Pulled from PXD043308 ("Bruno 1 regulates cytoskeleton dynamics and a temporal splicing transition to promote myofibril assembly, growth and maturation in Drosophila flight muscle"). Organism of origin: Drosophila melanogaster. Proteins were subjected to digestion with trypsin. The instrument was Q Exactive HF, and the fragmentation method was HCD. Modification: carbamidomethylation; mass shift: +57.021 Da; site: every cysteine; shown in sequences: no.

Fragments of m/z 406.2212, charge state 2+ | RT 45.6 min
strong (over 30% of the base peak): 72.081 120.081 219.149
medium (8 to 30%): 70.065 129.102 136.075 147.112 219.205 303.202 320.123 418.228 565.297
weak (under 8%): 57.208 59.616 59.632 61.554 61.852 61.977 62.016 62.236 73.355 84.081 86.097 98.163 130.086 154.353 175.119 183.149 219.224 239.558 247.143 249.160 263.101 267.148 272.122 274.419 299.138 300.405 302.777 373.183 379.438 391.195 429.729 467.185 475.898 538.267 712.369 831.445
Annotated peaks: 72.081 is Imm-V, 120.081 is Imm-F, 219.149 is a2, 303.202 is y3, 565.297 is y5, 147.112 is y1, 129.102 is y1-H2O, 320.123 is int. FDG, 418.228 is y4, 247.143 is b2, 130.086 is y1-NH3, 84.081 is Imm-K-NH3, 263.101 is int. FD, 712.369 is y6, 272.122 is int. DGV
Proposed sequence: VFFDGVK
Probability correct: 99%
Mods: none
Molecular formula: C40H58N8O10
Error: +0.3 ppm
Cleavages seen: 5 of 6
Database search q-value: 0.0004
Order not fixed by the main ion series: G5-V6